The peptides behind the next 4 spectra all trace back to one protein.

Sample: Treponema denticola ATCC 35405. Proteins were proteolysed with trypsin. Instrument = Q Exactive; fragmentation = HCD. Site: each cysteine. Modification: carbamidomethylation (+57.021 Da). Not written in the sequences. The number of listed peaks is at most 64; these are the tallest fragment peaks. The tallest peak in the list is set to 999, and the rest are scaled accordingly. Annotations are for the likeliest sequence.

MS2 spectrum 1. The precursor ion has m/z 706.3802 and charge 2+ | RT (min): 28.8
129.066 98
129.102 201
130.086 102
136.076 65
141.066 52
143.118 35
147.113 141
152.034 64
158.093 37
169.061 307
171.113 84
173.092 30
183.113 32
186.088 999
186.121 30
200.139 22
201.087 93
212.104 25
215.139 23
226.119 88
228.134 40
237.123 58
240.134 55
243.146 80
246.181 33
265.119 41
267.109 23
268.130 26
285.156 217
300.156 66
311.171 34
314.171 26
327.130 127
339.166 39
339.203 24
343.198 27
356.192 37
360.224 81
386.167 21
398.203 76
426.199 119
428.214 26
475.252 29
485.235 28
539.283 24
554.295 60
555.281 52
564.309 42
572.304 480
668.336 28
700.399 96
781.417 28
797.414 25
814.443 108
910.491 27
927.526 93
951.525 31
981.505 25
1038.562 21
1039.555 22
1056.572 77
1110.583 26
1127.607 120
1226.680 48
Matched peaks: [(147.11, "y1"), (246.18, "y2"), (360.22, "y3"), (475.25, "y4"), (572.30, "y5"), (700.40, "y6"), (814.44, "y7"), (927.53, "y8"), (1056.57, "y9"), (1127.61, "y10"), (564.31, "y10++"), (1226.68, "y11"), (186.09, "b2"), (285.16, "b3"), (356.19, "b4"), (485.24, "b5"), (129.10, "y1-H2O"), (130.09, "y1-NH3"), (343.20, "y3-NH3"), (554.30, "y5-H2O"), (555.28, "y5-NH3"), (797.41, "y7-NH3"), (1038.56, "y9-H2O"), (1110.58, "y10-NH3"), (169.06, "b2-NH3"), (268.13, "b3-NH3"), (339.17, "b4-NH3"), (158.09, "a2"), (143.12, "internal VA-CO"), (171.11, "internal VA"), (173.09, "internal AE-CO"), (200.14, "internal QV-CO"), (201.09, "internal AE"), (228.13, "internal QV"), (243.15, "internal NK"), (300.16, "internal VAE"), (314.17, "internal AEL"), (327.13, "internal PDN"), (426.20, "internal PDNV"), (428.21, "internal QVAE")]
Sequence: GQVAELNKPDNVK (confidence 99%)

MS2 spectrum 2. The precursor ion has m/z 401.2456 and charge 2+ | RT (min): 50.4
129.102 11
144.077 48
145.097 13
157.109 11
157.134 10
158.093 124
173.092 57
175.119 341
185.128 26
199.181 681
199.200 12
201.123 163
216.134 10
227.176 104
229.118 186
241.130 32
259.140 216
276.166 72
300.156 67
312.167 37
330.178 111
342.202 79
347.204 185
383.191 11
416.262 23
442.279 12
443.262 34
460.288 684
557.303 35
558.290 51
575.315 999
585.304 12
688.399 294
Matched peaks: [(175.12, "y1"), (276.17, "y2"), (347.20, "y3"), (460.29, "y4"), (575.32, "y5"), (688.40, "y6"), (227.18, "b2"), (342.20, "b3"), (157.11, "y1-H2O"), (158.09, "y1-NH3"), (259.14, "y2-NH3"), (330.18, "y3-NH3"), (442.28, "y4-H2O"), (443.26, "y4-NH3"), (557.30, "y5-H2O"), (558.29, "y5-NH3"), (199.18, "a2"), (145.10, "internal AT-CO"), (157.13, "internal LA-CO"), (173.09, "internal AT"), (185.13, "internal LA"), (201.12, "internal LD-CO"), (229.12, "internal LD"), (300.16, "internal DLA")]
Sequence: LLDLATR (confidence 99%)

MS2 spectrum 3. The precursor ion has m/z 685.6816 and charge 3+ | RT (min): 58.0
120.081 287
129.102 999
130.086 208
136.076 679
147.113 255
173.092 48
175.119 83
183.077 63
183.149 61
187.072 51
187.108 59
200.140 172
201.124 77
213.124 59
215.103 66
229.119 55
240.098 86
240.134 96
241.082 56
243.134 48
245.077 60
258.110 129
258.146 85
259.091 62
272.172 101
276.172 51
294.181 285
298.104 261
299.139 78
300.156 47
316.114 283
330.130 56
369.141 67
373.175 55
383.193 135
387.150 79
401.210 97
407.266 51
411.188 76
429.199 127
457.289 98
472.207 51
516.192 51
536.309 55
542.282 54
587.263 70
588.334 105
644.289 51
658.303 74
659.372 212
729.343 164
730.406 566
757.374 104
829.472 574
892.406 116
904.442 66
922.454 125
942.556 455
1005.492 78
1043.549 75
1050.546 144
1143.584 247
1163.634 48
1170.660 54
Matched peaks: [(147.11, "y1"), (294.18, "y2"), (407.27, "y3"), (536.31, "y4"), (922.45, "y7"), (1050.55, "y8"), (1163.63, "y9"), (258.15, "b2"), (373.18, "b3"), (587.26, "b5"), (658.30, "b6"), (729.34, "b7"), (892.41, "b8"), (1005.49, "b9"), (129.10, "y1-H2O"), (130.09, "y1-NH3"), (276.17, "y2-H2O"), (904.44, "y7-H2O"), (240.13, "b2-H2O"), (258.11, "internal DAA"), (330.13, "internal DVD"), (369.14, "internal EQE-H2O"), (387.15, "internal EQE"), (516.19, "internal EQEE"), (120.08, "imm. F"), (136.08, "imm. Y")]
Sequence: KEDVDAAYIKEQEEIFK (confidence 99%)
Apparently also in the isolation window: EADILVAAMGKPR, 2+, precursor 685.88. Ions: y1 175.12, y2 272.17, b3 316.11, b4 429.20, y4 457.29, b5 542.28, y6 659.37, y7 730.41, y8 829.47, y9 942.56

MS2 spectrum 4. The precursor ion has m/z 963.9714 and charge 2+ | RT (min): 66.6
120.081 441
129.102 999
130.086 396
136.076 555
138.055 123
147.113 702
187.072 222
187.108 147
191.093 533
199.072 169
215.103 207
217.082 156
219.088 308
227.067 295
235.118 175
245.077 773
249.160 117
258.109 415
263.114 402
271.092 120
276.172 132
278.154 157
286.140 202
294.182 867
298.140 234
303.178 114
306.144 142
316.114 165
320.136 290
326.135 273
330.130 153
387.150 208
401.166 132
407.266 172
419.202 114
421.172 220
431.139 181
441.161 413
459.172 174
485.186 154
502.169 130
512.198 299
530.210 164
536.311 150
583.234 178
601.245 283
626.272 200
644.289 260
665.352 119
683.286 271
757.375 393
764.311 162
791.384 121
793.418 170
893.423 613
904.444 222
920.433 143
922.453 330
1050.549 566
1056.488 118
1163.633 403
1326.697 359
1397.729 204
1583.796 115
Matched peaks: [(147.11, "y1"), (294.18, "y2"), (407.27, "y3"), (536.31, "y4"), (665.35, "y5"), (793.42, "y6"), (922.45, "y7"), (1050.55, "y8"), (1163.63, "y9"), (1326.70, "y10"), (1397.73, "y11"), (1583.80, "y13"), (245.08, "b2"), (459.17, "b4"), (530.21, "b5"), (601.25, "b6"), (764.31, "b7"), (129.10, "y1-H2O"), (130.09, "y1-NH3"), (276.17, "y2-H2O"), (904.44, "y7-H2O"), (227.07, "b2-H2O"), (326.14, "b3-H2O"), (441.16, "b4-H2O"), (512.20, "b5-H2O"), (583.23, "b6-H2O"), (217.08, "a2"), (187.07, "internal DA"), (187.11, "internal DV-CO"), (215.10, "internal DV"), (258.11, "internal EQ"), (286.14, "internal VDA"), (306.14, "internal AAY"), (330.13, "internal DVD"), (387.15, "internal EQE"), (401.17, "internal DVDA"), (421.17, "internal DAAY"), (120.08, "imm. F"), (136.08, "imm. Y")]
Sequence: EDVDAAYIKEQEEIFK (confidence 99%)

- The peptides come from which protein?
  Elongation factor Ts (tsf, P61339).

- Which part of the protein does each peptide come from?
  LLDLATR (115-121), KEDVDAAYIKEQEEIFK (192-208), EDVDAAYIKEQEEIFK (193-208), GQVAELNKPDNVK (209-221).

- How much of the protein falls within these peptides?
  37 out of 280 residues (13%).